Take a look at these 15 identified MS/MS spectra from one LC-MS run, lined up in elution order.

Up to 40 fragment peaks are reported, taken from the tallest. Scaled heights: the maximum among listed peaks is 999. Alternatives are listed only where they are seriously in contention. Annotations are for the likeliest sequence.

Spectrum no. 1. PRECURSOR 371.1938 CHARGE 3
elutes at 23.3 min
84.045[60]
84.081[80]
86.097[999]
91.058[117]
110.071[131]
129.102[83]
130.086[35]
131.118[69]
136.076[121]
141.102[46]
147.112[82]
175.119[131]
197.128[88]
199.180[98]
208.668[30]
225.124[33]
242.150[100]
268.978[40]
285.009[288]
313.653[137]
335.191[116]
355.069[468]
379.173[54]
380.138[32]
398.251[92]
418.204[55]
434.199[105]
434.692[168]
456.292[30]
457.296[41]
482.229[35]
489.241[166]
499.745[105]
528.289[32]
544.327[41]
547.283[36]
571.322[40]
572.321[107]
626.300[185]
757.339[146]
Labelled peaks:
- y1, 175.119
- y3, 418.204
- y4, 489.241
- y5, 626.300
- y5++, 313.653
- y6, 757.339
- y6++, 379.173
- y8++, 499.745
- y7-H2O++, 434.199
- y7-NH3++, 434.692
- a2, 199.180
- int. LQ, 242.150
- imm(E-H2O), 84.045
- imm(L/I), 86.097
- imm(H), 110.071
Leading candidate: ILQMHANER
How sure: confident, 98%
Calculated mass: 1110.5604 Da | Precursor mass error: -0.8 ppm | Share of listed intensity explained: 55% | Bonds covered: 6 of 8

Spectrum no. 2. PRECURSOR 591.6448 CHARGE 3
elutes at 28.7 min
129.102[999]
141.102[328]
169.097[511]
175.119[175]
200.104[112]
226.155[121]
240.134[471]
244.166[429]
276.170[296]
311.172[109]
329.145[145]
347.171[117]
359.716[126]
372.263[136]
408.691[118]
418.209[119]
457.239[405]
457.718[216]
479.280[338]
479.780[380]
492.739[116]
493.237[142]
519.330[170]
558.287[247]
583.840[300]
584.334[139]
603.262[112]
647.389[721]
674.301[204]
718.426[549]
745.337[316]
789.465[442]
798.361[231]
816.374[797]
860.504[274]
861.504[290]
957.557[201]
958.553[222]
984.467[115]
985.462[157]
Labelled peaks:
- y2, 244.166
- y3, 372.263
- y4, 519.330
- y6, 647.389
- y7, 718.426
- y7++, 359.716
- y8, 789.465
- y9, 860.504
- y10, 957.557
- y10++, 479.280
- b5, 603.262
- b6, 674.301
- b7, 745.337
- b8, 816.374
- b8++, 408.691
- b10, 984.467
- b10++, 492.739
- y1-H2O, 129.102
- y2-H2O, 226.155
- b8-H2O, 798.361
- int. AP-CO, 141.102
- int. AP, 169.097
- int. AAG, 200.104
- int. AAP, 240.134
- int. FK, 276.170
- int. AAAP, 311.172
- int. DAAA, 329.145
- int. AGAF, 347.171
- y10++ M+1, 479.780
- b10++ M+1, 493.237
- y9 M+1, 861.504
- y10 M+1, 958.553
Leading candidate: (ac)-SETKDAAAPAAAGAFKPK
How sure: confident, 99%
Calculated mass: 1771.9105 Da | Precursor mass error: +1.2 ppm | Share of listed intensity explained: 85% | Bonds covered: 11 of 17

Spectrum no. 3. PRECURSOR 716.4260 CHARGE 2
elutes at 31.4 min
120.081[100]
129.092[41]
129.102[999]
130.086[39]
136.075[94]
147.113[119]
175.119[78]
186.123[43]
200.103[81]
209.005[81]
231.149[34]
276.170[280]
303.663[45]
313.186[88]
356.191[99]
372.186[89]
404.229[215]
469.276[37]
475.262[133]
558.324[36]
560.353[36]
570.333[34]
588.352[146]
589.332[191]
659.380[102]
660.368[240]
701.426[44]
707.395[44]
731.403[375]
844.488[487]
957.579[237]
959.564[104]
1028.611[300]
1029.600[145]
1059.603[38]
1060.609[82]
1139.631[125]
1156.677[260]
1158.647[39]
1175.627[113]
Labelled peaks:
- y1, 147.113
- y6, 589.332
- y7, 660.368
- y8, 731.403
- y9, 844.488
- y10, 957.579
- y11, 1028.611
- y12, 1156.677
- b2, 276.170
- b3, 404.229
- b4, 475.262
- b5, 588.352
- b6, 701.426
- b11++, 558.324
- y1-H2O, 129.102
- y1-NH3, 130.086
- y12-NH3, 1139.631
- b5-H2O, 570.333
- a5, 560.353
- int. QA, 200.103
- int. QAI, 313.186
- imm(F), 120.081
Leading candidate: FKQAIIAAGSQAVK
How sure: probable, 90%
Calculated mass: 1430.8245 Da | Precursor mass error: +9.0 ppm | Share of listed intensity explained: 78% | Bonds covered: 9 of 13

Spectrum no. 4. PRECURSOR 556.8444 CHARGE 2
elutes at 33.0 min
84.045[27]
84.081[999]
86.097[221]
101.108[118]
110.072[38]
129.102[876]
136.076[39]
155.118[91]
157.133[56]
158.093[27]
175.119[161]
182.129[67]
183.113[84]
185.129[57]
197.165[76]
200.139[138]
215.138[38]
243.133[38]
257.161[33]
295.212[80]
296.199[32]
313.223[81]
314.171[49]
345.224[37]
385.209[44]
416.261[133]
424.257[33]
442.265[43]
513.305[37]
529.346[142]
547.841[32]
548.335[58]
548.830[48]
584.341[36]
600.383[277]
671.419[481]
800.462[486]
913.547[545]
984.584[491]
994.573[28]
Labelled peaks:
- y1, 175.119
- y3, 345.224
- y4, 416.261
- y5, 529.346
- y6, 600.383
- y7, 671.419
- y8, 800.462
- y9, 913.547
- y10, 984.584
- b2, 200.139
- b3, 313.223
- b4, 442.265
- b5, 513.305
- b6, 584.341
- y1-NH3, 158.093
- y2-NH3, 257.161
- b2-H2O, 182.129
- b2-NH3, 183.113
- b3-H2O, 295.212
- b3-NH3, 296.199
- b4-H2O, 424.257
- a1, 101.108
- prec-H2O++, 547.841
- prec-NH3++, 548.335
- int. AL-CO, 157.133
- int. AL, 185.129
- int. LE-CO, 215.138
- int. LE, 243.133
- int. ALE, 314.171
- int. ALEA, 385.209
- imm(E-H2O), 84.045
- imm(K-NH3), 84.081
- imm(L/I), 86.097
Leading candidate: KALEAAIAAVR
How sure: confident, 99%
Calculated mass: 1111.6713 Da | Precursor mass error: +2.6 ppm | Share of listed intensity explained: 81% | Bonds covered: 9 of 10

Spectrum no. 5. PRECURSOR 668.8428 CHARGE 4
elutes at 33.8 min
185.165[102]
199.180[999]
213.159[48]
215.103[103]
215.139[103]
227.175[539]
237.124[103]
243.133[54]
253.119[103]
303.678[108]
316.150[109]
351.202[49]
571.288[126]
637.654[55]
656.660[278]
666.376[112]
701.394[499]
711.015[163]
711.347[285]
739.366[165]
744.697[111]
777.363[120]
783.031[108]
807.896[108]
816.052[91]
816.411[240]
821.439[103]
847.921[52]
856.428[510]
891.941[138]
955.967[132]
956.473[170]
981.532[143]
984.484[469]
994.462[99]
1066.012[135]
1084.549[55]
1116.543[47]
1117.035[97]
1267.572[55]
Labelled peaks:
- y6, 701.394
- y6++, 351.202
- y7, 816.411
- y15++, 739.366
- y16++, 807.896
- y17++, 856.428
- y17+++, 571.288
- y18++, 891.941
- y20++, 955.967
- y20+++, 637.654
- y21++, 984.484
- y21+++, 656.660
- y22++, 1066.012
- y22+++, 711.015
- y23++, 1116.543
- y23+++, 744.697
- y24+++, 783.031
- y25+++, 816.052
- b2, 227.175
- y17-NH3++, 847.921
- a2, 199.180
- int. IV-CO, 185.165
- int. IV, 213.159
- int. VD, 215.103
- int. VDT, 316.150
- y22+++ M+1, 711.347
- y20++ M+1, 956.473
- y23++ M+1, 1117.035
Leading candidate: IIVDTYGGAAPHGGGAFSGKDPSKVDR
How sure: probable, 90%
Calculated mass: 2671.3354 Da | Precursor mass error: +2.5 ppm | Share of listed intensity explained: 84% | Bonds covered: 12 of 26

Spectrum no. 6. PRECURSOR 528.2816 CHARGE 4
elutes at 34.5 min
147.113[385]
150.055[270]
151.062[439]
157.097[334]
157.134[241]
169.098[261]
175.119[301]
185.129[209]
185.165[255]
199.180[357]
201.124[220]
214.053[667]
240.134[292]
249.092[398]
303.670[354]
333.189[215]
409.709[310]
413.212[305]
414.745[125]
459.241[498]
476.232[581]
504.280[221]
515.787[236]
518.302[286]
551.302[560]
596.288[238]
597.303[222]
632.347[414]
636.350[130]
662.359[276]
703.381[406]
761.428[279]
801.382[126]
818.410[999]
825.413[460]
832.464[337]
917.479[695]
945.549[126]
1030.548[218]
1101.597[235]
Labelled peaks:
- y1, 175.119
- y3, 333.189
- y5, 518.302
- y6, 632.347
- y7, 703.381
- y8, 818.410
- y8++, 409.709
- y9, 917.479
- y9++, 459.241
- y10, 1030.548
- y10++, 515.787
- y11, 1101.597
- y11++, 551.302
- b2, 249.092
- b5, 596.288
- b16++, 825.413
- y8-NH3, 801.382
- int. AL-CO, 157.134
- int. AL, 185.129
- int. IS, 201.124
- int. PLHISN, 662.359
Leading candidate: TM(ox)PLHISNVALVDANGKASR
How sure: confident, 99%
Calculated mass: 2109.1001 Da | Precursor mass error: -1.3 ppm | Share of listed intensity explained: 56% | Bonds covered: 12 of 19

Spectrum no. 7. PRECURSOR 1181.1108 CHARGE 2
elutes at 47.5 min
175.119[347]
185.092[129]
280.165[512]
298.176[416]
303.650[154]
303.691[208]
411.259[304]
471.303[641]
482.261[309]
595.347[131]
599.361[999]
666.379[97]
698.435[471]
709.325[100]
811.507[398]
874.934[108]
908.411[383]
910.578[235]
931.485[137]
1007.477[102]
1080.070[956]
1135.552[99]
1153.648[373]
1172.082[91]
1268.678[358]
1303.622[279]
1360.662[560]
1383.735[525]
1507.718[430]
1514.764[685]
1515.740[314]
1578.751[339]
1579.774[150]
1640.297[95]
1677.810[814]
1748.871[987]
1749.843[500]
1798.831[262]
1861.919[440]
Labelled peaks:
- y1, 175.119
- y4, 471.303
- y6, 599.361
- y7, 698.435
- y8, 811.507
- y9, 910.578
- y11, 1153.648
- y12, 1268.678
- y13, 1383.735
- y14, 1514.764
- y15, 1677.810
- y16, 1748.871
- y16++, 874.934
- y17, 1861.919
- y17++, 931.485
- y20++, 1080.070
- b2-H2O, 185.092
- b5-H2O, 482.261
- b6-H2O, 595.347
- b7-H2O, 666.379
- prec-H2O++, 1172.082
- int. PSI-H2O, 280.165
- int. PSI, 298.176
- int. PSII, 411.259
Leading candidate: TTPSIIAYMDDNEVLVGAPAKR
How sure: confident, 99%
Calculated mass: 2360.2046 Da | Precursor mass error: +1.0 ppm | Share of listed intensity explained: 72% | Bonds covered: 14 of 21

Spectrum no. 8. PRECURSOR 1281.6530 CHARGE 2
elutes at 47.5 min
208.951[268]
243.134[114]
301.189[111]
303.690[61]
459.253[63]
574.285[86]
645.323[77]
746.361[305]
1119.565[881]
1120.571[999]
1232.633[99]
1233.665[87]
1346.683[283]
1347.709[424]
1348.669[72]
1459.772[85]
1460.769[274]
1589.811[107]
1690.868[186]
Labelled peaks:
- y3, 301.189
- y5, 459.253
- y6, 574.285
- y7, 645.323
- y8, 746.361
- y11, 1119.565
- y12, 1232.633
- y13, 1346.683
- y14, 1459.772
- b2, 243.134
- y11 M+1, 1120.571
Leading candidate: IELSSSQQTEINLPYITADASGPK
How sure: probable, 90%
Calculated mass: 2561.2861 Da | Precursor mass error: +2.1 ppm | Share of listed intensity explained: 68% | Bonds covered: 10 of 23

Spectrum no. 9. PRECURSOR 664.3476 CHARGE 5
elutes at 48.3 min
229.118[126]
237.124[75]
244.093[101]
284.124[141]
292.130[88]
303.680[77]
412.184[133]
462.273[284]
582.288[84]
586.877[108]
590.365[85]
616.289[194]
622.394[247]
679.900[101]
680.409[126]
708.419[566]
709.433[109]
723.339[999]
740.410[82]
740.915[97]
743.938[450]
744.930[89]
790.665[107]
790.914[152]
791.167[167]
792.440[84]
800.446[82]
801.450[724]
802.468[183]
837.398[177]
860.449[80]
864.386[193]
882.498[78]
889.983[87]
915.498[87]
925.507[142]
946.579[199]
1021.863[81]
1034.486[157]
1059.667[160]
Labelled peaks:
- y4, 462.273
- y5, 590.365
- y8, 946.579
- y9, 1059.667
- y10++, 586.877
- y11++, 622.394
- y12++, 679.900
- y13++, 708.419
- y14++, 743.938
- y15++, 801.450
- y17++, 915.498
- y15-H2O++, 792.440
- b8-NH3, 723.339
- int. DI, 229.118
- int. DAG, 244.093
- int. APD, 284.124
- int. PDAQ, 412.184
- int. PDAQGL, 582.288
Leading candidate: SAPDAQGLSYRDAGVDIDAGDALIDKIKPFAK
How sure: probable, 90%
Calculated mass: 3316.6939 Da | Precursor mass error: +2.3 ppm | Share of listed intensity explained: 64% | Bonds covered: 11 of 31

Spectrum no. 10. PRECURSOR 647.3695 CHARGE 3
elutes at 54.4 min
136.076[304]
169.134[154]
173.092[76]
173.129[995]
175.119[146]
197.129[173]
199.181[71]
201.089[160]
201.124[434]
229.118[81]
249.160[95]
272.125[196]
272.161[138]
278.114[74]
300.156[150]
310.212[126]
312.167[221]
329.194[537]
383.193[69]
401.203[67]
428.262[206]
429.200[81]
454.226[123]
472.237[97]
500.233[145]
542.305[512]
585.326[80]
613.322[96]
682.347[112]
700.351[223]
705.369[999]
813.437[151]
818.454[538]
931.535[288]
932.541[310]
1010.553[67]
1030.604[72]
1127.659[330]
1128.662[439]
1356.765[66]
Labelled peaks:
- y1, 175.119
- y3, 329.194
- y4, 428.262
- y5, 542.305
- y6, 705.369
- y7, 818.454
- y8, 931.535
- y9, 1030.604
- y10, 1127.659
- b2, 201.124
- b3, 272.161
- b4, 401.203
- b5, 472.237
- b6, 585.326
- b7, 700.351
- b8, 813.437
- y3-NH3, 312.167
- b4-H2O, 383.193
- b5-H2O, 454.226
- b7-H2O, 682.347
- a2, 173.129
- int. PV-CO, 169.134
- int. AE-CO, 173.092
- int. PV, 197.129
- int. AE, 201.089
- int. ID, 229.118
- int. AEA, 272.125
- int. YN, 278.114
- int. AID, 300.156
- int. LPV, 310.212
- int. EAID, 429.200
- imm(Y), 136.076
- y8 M+1, 932.541
- y10 M+1, 1128.662
Leading candidate: SIAEAIDLPVILYNVPGR
How sure: confident, 99%
Calculated mass: 1939.0779 Da | Precursor mass error: +4.5 ppm | Share of listed intensity explained: 94% | Bonds covered: 15 of 17 | Source protein: 4-hydroxy-tetrahydrodipicolinate synthase (dapA, A0A119UPL4)

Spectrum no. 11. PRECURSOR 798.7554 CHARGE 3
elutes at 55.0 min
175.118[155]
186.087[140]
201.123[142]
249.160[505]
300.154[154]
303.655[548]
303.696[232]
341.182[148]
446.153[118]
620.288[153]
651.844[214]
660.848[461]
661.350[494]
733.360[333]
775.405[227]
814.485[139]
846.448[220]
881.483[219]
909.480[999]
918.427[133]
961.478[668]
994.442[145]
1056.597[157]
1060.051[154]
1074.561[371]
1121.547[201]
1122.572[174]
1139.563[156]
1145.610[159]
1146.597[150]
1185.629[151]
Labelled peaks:
- y6, 620.288
- y7, 733.360
- y8, 846.448
- y9, 961.478
- y10, 1074.561
- y11, 1145.610
- b7, 909.480
- b9, 1121.547
- b11++, 660.848
- b11-H2O++, 651.844
- a2, 249.160
- a7, 881.483
- int. AID, 300.154
- int. PDK, 341.182
- b11++ M+1, 661.350
Leading candidate: YITDRFLPDKAIDLIDEAASK
How sure: probable, 90%
Calculated mass: 2393.2478 Da | Precursor mass error: -1.4 ppm | Share of listed intensity explained: 64% | Bonds covered: 8 of 20

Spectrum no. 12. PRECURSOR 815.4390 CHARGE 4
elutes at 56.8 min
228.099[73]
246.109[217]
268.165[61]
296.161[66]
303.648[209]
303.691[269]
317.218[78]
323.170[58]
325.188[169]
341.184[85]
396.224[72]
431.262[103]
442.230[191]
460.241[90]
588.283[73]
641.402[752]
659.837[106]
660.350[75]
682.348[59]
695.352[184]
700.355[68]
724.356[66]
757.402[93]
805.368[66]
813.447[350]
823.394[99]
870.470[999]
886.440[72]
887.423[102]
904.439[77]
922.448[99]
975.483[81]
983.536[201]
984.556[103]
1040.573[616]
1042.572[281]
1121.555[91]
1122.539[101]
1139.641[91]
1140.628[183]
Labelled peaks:
- y3, 317.218
- y4, 431.262
- y6, 641.402
- y8, 813.447
- y9, 870.470
- y11, 1040.573
- y12, 1139.641
- b3, 246.109
- b5, 460.241
- b8, 823.394
- b9, 922.448
- b11, 1121.555
- b3-H2O, 228.099
- b4-H2O, 341.184
- b5-H2O, 442.230
- b8-H2O, 805.368
- b9-H2O, 904.439
- b10-H2O, 975.483
- int. PIN, 325.188
Leading candidate: SGTLTYEAVAQLTALGLGQSSAVGIGGDPINGLK
How sure: probable, 90%
Calculated mass: 3257.7143 Da | Precursor mass error: +3.9 ppm | Share of listed intensity explained: 63% | Bonds covered: 12 of 33

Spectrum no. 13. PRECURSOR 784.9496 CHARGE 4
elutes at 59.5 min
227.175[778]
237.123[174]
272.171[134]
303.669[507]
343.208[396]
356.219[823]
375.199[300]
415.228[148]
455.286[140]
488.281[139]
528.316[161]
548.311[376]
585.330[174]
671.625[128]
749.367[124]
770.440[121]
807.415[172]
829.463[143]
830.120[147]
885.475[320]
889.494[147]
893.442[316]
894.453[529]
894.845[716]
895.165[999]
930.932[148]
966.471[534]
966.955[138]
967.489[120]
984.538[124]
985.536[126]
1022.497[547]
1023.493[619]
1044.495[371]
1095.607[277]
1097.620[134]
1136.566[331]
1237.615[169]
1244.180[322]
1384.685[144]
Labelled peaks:
- y5, 528.316
- y6, 585.330
- y8, 770.440
- y9, 885.475
- y11, 1095.607
- y11++, 548.311
- y25+++, 829.463
- y27+++, 894.845
- b2, 227.175
- b3, 356.219
- b4, 455.286
Leading candidate: ILEVPVGPELIGRVVDALGNPIDGKGPVNAK
How sure: probable, 90%
Calculated mass: 3135.7656 Da | Precursor mass error: +1.2 ppm | Share of listed intensity explained: 33% | Bonds covered: 9 of 30 | Source protein: ATP synthase subunit alpha (atpA, A0A0J5ZNZ7)

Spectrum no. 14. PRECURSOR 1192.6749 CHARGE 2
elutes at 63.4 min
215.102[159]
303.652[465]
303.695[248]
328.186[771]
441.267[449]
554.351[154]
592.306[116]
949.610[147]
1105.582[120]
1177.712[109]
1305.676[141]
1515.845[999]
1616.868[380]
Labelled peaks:
- y6, 592.306
- y11, 1105.582
- y13, 1305.676
- y15, 1515.845
- y16, 1616.868
- b2, 215.102
- b3, 328.186
- b4, 441.267
- b5, 554.351
Leading candidate: DVLLLDVTPLSLGIETLGGVMTK
How sure: probable, 90%
Calculated mass: 2383.3284 Da | Precursor mass error: +2.9 ppm | Share of listed intensity explained: 77% | Bonds covered: 9 of 22

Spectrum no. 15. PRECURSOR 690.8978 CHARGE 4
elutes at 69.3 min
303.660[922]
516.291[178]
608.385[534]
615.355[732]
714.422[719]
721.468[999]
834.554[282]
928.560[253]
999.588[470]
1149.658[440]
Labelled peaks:
- y4, 516.291
- y5, 615.355
- y6, 714.422
- y8, 928.560
- y9, 999.588
- b6, 608.385
- b7, 721.468
- b8, 834.554
- b11, 1149.658
Leading candidate: AGRPLLIIAEDIEGEALATLVVNNIR
How sure: probable, 90%
Calculated mass: 2759.5545 Da | Precursor mass error: +2.7 ppm | Share of listed intensity explained: 83% | Bonds covered: 9 of 25 | Source protein: Chaperonin GroEL (groEL, A0A081VBU0)

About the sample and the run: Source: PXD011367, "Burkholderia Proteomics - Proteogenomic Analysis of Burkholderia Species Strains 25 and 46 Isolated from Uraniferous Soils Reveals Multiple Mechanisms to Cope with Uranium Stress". Sample from Burkholderia sp. H5.7(2011). The sample: strain: SRS-46; genome: SAMN08567954; material: cells; treatment: uranyl nitrate; dose: 1000 µM uranium; time: 1 day; medium: 4 M medium with 0.04% yeast extract. Enzyme: trypsin. Data acquired on Q Exactive.